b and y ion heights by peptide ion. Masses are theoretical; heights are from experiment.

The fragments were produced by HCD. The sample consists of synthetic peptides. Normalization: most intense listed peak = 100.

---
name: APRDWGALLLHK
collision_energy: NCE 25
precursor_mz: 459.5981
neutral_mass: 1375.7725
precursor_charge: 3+
mz: [147.113, 255.674, 284.172, 312.216, 313.656, 342.167, 347.734, 376.245, 377.685, 397.256, 434.227, 440.225, 469.285, 490.769, 510.340, 604.849, 615.841, 623.424, 626.305, 653.375, 683.326, 694.461, 751.482, 754.363, 867.447, 980.531, 1093.615]
intensity: [10, 12, 26, 44, 7, 25, 16, 7, 31, 49, 20, 18, 10, 7, 93, 11, 6, 70, 13, 37, 66, 21, 16, 100, 34, 2, 7]
label: ["y1", "y4++", "y2", "y5++", "b5++", "b6++", "y6++", "y7++", "b7++", "y3", "b8++", "b4", "y8++", "b9++", "y4", "y10++", "b11++", "y5", "b5", "y11++", "b6", "y6", "y7", "b7", "b8", "b9", "b10"]

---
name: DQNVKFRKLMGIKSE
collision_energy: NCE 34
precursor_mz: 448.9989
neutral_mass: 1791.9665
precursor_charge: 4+
mz: [148.060, 235.092, 244.093, 363.187, 377.221, 403.566, 446.264, 476.271, 479.287, 517.301, 531.310, 533.293, 565.327, 604.845, 664.333, 668.892]
intensity: [100, 29, 22, 39, 4, 13, 12, 7, 18, 33, 6, 33, 6, 24, 7, 23]
label: ["y1", "y2", "b2", "y3", "b9+++", "y10+++", "y11+++", "y4", "y12+++", "y13+++", "y9++", "y5", "b9++", "y10++", "y6", "y11++"]

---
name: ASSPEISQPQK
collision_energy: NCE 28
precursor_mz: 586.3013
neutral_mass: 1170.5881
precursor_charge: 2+
mz: [147.113, 159.076, 246.108, 372.224, 463.751, 472.204, 500.283, 507.267, 550.783, 585.288, 587.315, 672.320, 700.399, 800.378, 829.441, 926.494, 1013.526]
intensity: [7, 6, 1, 18, 100, 2, 2, 37, 3, 2, 20, 2, 16, 3, 9, 25, 5]
label: ["y1", "b2", "b3", "y3", "y8++", "b5", "y4", "y9++", "y10++", "b6", "y5", "b7", "y6", "b8", "y7", "y8", "y9"]

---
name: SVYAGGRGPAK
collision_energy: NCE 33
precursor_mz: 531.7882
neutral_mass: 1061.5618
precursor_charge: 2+
mz: [147.113, 187.108, 315.203, 321.688, 350.171, 357.206, 372.224, 421.208, 438.738, 488.272, 528.325, 642.368, 691.352, 713.405, 748.374, 876.469, 916.464]
intensity: [24, 31, 3, 4, 16, 12, 5, 3, 63, 6, 1, 75, 3, 84, 15, 100, 5]
label: ["y1", "b2", "y3", "y7++", "b3", "y8++", "y4", "b4", "y9++", "y10++", "y5", "y7", "b7", "y8", "b8", "y9", "b10"]

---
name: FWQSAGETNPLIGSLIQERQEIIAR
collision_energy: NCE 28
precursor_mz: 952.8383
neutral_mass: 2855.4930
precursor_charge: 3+
mz: [175.119, 334.155, 462.214, 472.324, 549.246, 571.817, 677.304, 728.418, 729.425, 756.928, 813.470, 918.539, 1021.437, 1090.605, 1154.635]
intensity: [5, 9, 4, 2, 13, 1, 5, 2, 1, 12, 6, 70, 2, 100, 47]
label: ["y1", "b2", "b3", "y4", "b4", "y9++", "b6", "y12++", "y6", "y13++", "y14++", "y16++", "b9", "y19++", "y21++"]

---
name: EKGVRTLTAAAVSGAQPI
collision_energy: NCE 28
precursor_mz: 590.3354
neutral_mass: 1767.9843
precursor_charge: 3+
mz: [132.102, 229.155, 258.145, 315.166, 357.213, 414.235, 478.780, 514.298, 549.817, 570.336, 599.351, 642.867, 671.378, 671.383, 706.896, 770.926, 956.552, 1027.589, 1098.615, 1098.627, 1197.695, 1284.727, 1412.786]
intensity: [3, 100, 1, 2, 1, 1, 1, 3, 15, 1, 12, 4, 11, 11, 9, 12, 1, 2, 5, 5, 4, 1, 1]
label: ["y1", "y2", "b2", "b3", "y3", "b4", "b9++", "b10++", "b11++", "b5", "b12++", "b13++", "b14++", "b6", "b15++", "b16++", "b9", "b10", "y12", "b11", "b12", "b13", "b15"]

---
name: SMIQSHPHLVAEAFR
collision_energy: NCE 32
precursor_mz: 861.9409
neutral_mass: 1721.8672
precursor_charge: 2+
mz: [175.119, 219.080, 322.187, 332.164, 393.224, 460.222, 471.761, 520.288, 522.267, 547.254, 588.817, 593.304, 632.333, 684.313, 692.373, 696.363, 752.905, 805.457, 818.425, 918.425, 942.516, 1031.509, 1039.568, 1130.578, 1176.627, 1263.659, 1330.657, 1391.718, 1401.694, 1504.802]
intensity: [6, 10, 2, 6, 8, 3, 2, 6, 2, 3, 3, 7, 4, 9, 9, 5, 8, 8, 2, 3, 9, 2, 100, 2, 11, 13, 2, 6, 2, 2]
label: ["y1", "b2", "y2", "b3", "y3", "b4", "y8++", "y9++", "y4", "b5", "y10++", "y5", "y11++", "b6", "y6", "y12++", "y13++", "y7", "y14++", "b8", "y8", "b9", "y9", "b10", "y10", "y11", "b12", "y12", "b13", "y13"]

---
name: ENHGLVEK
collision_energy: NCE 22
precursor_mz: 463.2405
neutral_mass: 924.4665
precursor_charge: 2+
mz: [147.113, 244.093, 276.155, 341.698, 375.224, 381.152, 398.719, 438.173, 488.308, 545.329, 551.257, 650.326, 682.388, 779.368]
intensity: [67, 27, 34, 100, 18, 32, 68, 9, 11, 91, 19, 30, 85, 53]
label: ["y1", "b2", "y2", "y6++", "y3", "b3", "y7++", "b4", "y4", "y5", "b5", "b6", "y6", "b7"]

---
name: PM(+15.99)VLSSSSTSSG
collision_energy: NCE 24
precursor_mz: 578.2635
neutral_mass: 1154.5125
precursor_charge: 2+
mz: [163.071, 245.095, 250.103, 344.164, 351.151, 457.248, 525.215, 544.280, 631.312, 718.344, 805.376, 906.424, 993.456]
intensity: [100, 15, 47, 14, 21, 40, 10, 24, 14, 14, 28, 24, 19]
label: ["y2", "b2", "y3", "b3", "y4", "b4", "y6", "b5", "b6", "b7", "b8", "b9", "b10"]

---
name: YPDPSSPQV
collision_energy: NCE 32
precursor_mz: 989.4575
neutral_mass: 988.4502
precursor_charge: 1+
mz: [246.145, 261.123, 343.198, 376.150, 430.230, 473.203, 517.262, 560.235, 614.314, 647.267, 729.341, 744.320, 826.394, 872.378]
intensity: [8, 9, 100, 27, 18, 6, 1, 12, 48, 38, 4, 2, 13, 10]
label: ["y2", "b2", "y3", "b3", "y4", "b4", "y5", "b5", "y6", "b6", "y7", "b7", "y8", "b8"]

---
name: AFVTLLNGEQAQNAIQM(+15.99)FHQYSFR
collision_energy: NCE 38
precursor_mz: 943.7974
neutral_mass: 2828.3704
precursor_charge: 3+
mz: [175.119, 219.113, 318.181, 322.187, 409.219, 419.229, 532.313, 572.283, 700.341, 837.400, 984.469, 1131.504, 1259.563, 1379.674]
intensity: [100, 59, 22, 14, 40, 36, 10, 55, 64, 62, 46, 14, 15, 26]
label: ["y1", "b2", "b3", "y2", "y3", "b4", "b5", "y4", "y5", "y6", "y7", "y8", "y9", "y23++"]

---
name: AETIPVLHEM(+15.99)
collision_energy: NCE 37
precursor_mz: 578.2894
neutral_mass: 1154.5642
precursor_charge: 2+
mz: [166.053, 201.087, 295.096, 302.135, 371.184, 415.219, 432.155, 545.239, 644.307, 741.360, 854.444, 955.492]
intensity: [4, 99, 8, 68, 20, 1, 72, 36, 10, 100, 6, 5]
label: ["y1", "b2", "y2", "b3", "y6++", "b4", "y3", "y4", "y5", "y6", "y7", "y8"]

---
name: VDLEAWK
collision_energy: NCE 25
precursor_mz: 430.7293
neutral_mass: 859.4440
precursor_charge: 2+
mz: [147.113, 215.103, 323.682, 328.187, 333.192, 381.195, 404.229, 457.229, 528.266, 533.272, 646.356, 714.346, 761.383]
intensity: [5, 34, 5, 3, 10, 1, 17, 1, 1, 22, 81, 1, 100]
label: ["y1", "b2", "y5++", "b3", "y2", "y6++", "y3", "b4", "b5", "y4", "y5", "b6", "y6"]